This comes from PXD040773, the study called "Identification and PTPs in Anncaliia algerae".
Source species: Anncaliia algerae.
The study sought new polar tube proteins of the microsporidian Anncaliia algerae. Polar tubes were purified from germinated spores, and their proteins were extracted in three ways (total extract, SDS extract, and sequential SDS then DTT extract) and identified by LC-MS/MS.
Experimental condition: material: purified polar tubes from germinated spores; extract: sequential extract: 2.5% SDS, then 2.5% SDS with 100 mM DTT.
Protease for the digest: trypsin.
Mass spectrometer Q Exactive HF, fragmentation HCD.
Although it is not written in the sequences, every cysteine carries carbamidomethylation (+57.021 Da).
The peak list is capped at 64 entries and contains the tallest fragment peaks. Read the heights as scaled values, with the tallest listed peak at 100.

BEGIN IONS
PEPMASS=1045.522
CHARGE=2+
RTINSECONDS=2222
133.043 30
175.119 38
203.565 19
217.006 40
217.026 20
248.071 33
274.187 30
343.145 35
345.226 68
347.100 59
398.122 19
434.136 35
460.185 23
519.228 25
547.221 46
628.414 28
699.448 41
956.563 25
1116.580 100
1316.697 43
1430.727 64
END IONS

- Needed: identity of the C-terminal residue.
  Arginine (R)

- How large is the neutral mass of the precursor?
  The calculation (m/z − 1.00728) × 2 returns 2089.029 Da.

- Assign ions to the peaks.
  C(cam) immonium = 133.04, y(1) = 175.12, internal-SC = 248.07, y(2) = 274.19, b(3)-H2O = 343.15, y(3) = 345.23, internal-CAD = 347.10, internal-SCAD = 434.14, internal-CADI = 460.19, b(5) = 547.22, y(6) = 628.41, y(7) = 699.45, y(9) = 956.56, y(10) = 1116.58, y(12) = 1316.70, y(13) = 1430.73

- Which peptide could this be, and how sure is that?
  1) ISCADINSICQEAGLLAVR 99%

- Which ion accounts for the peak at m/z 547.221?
  m/z 547.221 is identified as b(5), representing the first 5 residues (ISCAD), charge 1+.

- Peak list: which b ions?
  b5.